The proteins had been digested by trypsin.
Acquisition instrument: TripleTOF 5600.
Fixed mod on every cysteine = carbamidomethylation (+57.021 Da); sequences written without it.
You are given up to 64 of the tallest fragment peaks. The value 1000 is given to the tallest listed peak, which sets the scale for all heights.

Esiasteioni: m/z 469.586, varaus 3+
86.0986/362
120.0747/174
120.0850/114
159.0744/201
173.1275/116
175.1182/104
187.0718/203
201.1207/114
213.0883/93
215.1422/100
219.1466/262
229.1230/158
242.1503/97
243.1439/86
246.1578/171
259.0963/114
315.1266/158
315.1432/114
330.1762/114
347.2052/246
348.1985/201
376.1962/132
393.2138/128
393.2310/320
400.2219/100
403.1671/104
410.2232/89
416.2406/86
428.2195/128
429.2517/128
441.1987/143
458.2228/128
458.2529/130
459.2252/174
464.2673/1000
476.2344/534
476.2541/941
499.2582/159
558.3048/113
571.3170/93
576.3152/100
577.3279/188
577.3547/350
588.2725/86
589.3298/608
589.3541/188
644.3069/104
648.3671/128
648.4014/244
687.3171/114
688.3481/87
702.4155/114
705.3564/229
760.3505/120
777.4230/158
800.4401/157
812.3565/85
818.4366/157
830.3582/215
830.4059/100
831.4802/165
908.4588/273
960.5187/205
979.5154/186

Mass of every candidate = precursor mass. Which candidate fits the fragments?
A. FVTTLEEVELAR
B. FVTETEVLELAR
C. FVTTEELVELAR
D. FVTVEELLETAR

D, that is, FVTVEELLETAR. Counting the matched b and y ions gives 3 for A, 3 for B, 3 for C and 10 for D.

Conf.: 90%
Ion assignments:
imm(L/I): 86.0986
y1: 175.1182
a2: 219.1466
y2: 246.1578
b3-H2O: 330.1762
y3: 347.2052
b3: 348.1985
y7 2+: 416.2406
b4-H2O: 429.2517
y4-NH3: 459.2252
y4: 476.2541
b5-H2O: 558.3048
y5-H2O: 571.3170
b5: 576.3152
y5: 589.3298
y6: 702.4155
b6: 705.3564
b7-H2O: 800.4401
b7: 818.4366
y7: 831.4802
y8: 960.5187